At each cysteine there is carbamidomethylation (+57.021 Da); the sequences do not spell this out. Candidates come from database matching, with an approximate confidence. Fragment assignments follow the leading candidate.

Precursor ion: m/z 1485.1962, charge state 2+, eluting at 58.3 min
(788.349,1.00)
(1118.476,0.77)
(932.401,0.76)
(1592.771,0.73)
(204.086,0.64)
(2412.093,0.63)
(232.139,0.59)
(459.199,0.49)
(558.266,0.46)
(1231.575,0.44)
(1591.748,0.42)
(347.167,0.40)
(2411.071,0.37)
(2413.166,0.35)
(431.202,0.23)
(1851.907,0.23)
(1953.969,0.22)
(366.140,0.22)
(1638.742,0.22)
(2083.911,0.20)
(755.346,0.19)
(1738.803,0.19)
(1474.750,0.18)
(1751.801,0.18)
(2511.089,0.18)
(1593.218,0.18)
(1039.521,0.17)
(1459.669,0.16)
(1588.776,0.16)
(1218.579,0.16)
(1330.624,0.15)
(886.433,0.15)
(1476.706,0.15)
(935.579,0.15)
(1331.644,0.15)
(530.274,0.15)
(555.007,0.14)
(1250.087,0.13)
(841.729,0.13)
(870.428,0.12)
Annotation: 232.139 -> y2; 347.167 -> y3; 788.349 -> y8; 932.401 -> y10; 1118.476 -> y11; 1231.575 -> y12; 1330.624 -> y13; 1459.669 -> y14; 1751.801 -> y16; 2083.911 -> y19; 2412.093 -> y23; 459.199 -> b4; 558.266 -> b5; 886.433 -> b9; 1218.579 -> b12; 1738.803 -> b16; 1851.907 -> b17; 755.346 -> b8-H2O; 431.202 -> a4
Candidate: FSSHVGGTLGQFYQ[+0.9840]EVLWGSPAASDDGR (fairly high, 90%)
Modifications: deamidation on Q14
Molecular formula: C132H189N35O44
Calculated monoisotopic mass: 2968.3628 Da
Precursor mass error: +5.1 ppm
Explained intensity: 59%
Backbone bonds with an ion: 12 of 27
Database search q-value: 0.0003
Source protein: Inter-alpha-trypsin inhibitor heavy chain H4 (ITIH4, Q14624)
Protein's organism: Homo sapiens
Neutral mass: 2968.378 Da

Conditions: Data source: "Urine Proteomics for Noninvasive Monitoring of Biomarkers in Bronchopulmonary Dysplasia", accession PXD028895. Taxon: Homo sapiens. 50 µL urine processed by MStern Blotting (PVDF membrane-based 96-well digestion); LC-MS/MS on Q Exactive with data-dependent acquisition. Proteolysis was carried out with trypsin. Fragmentation was carried out by HCD, with Q Exactive as the instrument.